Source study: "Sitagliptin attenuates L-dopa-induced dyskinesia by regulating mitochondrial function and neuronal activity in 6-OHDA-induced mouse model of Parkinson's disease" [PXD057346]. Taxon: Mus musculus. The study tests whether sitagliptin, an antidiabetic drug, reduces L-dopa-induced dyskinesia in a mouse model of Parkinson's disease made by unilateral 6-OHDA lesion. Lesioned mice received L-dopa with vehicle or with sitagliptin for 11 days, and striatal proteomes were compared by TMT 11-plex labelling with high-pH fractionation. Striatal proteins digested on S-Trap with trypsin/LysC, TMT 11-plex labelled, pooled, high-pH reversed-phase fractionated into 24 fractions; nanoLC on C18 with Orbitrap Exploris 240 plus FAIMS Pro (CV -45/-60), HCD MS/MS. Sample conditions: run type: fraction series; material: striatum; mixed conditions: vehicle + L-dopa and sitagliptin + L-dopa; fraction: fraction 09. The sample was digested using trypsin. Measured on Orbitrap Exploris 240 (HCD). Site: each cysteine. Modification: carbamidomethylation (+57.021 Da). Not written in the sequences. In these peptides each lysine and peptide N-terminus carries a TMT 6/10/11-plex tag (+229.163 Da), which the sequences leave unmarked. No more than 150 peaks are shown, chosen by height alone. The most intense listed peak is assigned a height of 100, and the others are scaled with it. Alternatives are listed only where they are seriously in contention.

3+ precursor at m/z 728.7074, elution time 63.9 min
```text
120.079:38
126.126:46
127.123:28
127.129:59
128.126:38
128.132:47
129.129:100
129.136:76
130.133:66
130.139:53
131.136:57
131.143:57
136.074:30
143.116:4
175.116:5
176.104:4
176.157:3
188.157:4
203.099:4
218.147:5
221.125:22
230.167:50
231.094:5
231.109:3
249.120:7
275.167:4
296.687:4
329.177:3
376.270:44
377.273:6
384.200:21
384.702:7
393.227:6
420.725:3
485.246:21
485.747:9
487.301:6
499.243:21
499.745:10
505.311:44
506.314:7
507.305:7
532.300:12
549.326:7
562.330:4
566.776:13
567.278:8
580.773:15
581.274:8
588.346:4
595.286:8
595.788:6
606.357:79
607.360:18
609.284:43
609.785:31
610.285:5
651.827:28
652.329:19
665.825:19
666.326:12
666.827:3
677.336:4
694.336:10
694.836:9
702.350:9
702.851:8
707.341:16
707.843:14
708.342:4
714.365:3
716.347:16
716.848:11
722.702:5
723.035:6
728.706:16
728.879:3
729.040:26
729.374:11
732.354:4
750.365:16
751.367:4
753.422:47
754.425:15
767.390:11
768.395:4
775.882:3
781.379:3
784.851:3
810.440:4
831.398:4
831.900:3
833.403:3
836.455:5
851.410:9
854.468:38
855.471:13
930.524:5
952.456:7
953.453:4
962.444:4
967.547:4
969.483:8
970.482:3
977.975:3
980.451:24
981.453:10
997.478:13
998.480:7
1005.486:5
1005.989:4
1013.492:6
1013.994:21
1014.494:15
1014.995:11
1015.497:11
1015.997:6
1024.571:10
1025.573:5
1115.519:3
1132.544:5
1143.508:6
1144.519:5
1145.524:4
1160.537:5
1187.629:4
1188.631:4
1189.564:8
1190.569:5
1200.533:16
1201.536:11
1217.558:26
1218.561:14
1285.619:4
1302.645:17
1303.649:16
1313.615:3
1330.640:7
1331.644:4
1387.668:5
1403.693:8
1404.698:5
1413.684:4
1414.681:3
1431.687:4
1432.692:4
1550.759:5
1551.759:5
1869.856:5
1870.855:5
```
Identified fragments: 120.079 [Imm-F], 126.126 [tag reporter], 127.123 [tag reporter], 127.129 [tag reporter], 128.126 [tag reporter], 128.132 [tag reporter], 129.129 [tag reporter], 129.136 [tag reporter], 130.133 [tag reporter], 130.139 [tag reporter], 131.136 [tag reporter], 131.143 [tag reporter], 136.074 [Imm-Y], 203.099 [int TE-28], 221.125 [int TF-28], 230.167 [intact tag], 231.094 [int TE], 231.109 [int TF-18], 249.120 [int TF], 275.167 [b2^2], 376.270 [y1], 377.273 [y1 13C], 384.200 [b3^2], 384.702 [b3^2 13C], 393.227 [b1], 487.301 [y2-18], 499.243 [b5^2], 499.745 [b5^2 13C], 505.311 [y2], 506.314 [y2 13C], 532.300 [b2-17], 549.326 [b2], 580.773 [b6^2], 581.274 [b6^2 13C], 588.346 [y3-18], 606.357 [y3], 607.360 [y3 13C], 609.284 [b7^2], 609.785 [b7^2 13C], 610.285 [b7^2 13C2], 665.825 [b8^2], 666.326 [b8^2 13C], 666.827 [b8^2 13C2], 707.341 [b9-18^2], 707.843 [b9-18^2 13C], 708.342 [b9-18^2 13C2], 716.347 [b9^2], 716.848 [b9^2 13C], 722.702 [p-18^3], 723.035 [p-18^3 13C], 728.706 [p^3], 729.040 [p^3 13C], 729.374 [p^3 13C2], 750.365 [b3-17], 751.367 [b3-17 13C], 753.422 [y4], 754.425 [y4 13C], 767.390 [b3], 768.395 [b3 13C], 831.398 [b11-18^2], 831.900 [b11-18^2 13C], 836.455 [y5-18], 851.410 [b4-17], 854.468 [y5], 855.471 [y5 13C], 967.547 [y6], 969.483 [a5], 970.482 [a5 13C], 980.451 [b5-17], 981.453 [b5-17 13C], 997.478 [b5], 998.480 [b5 13C], 1024.571 [y7], 1025.573 [y7 13C], 1132.544 [a6], 1143.508 [b6-17], 1144.519 [b6-17 13C], 1145.524 [b6-17 13C2], 1160.537 [b6], 1187.629 [y8], 1188.631 [y8 13C], 1189.564 [a7], 1190.569 [a7 13C], 1200.533 [b7-17], 1201.536 [b7-17 13C], 1217.558 [b7], 1218.561 [b7 13C], 1302.645 [a8], 1303.649 [a8 13C], 1313.615 [b8-17], 1330.640 [b8], 1331.644 [b8 13C], 1403.693 [a9], 1404.698 [a9 13C], 1413.684 [b9-18], 1414.681 [b9-18 13C], 1431.687 [b9], 1432.692 [b9 13C]
Candidate: YRW(+31.99)TEYGLTFTEK [90%]
Calculated mass: 2183.1305 Da
Precursor mass error: -13.8 ppm
Matched intensity: 83%
Bond coverage: 11 of 12
Protein's organism: Mus musculus
Measured neutral mass: 2183.100 Da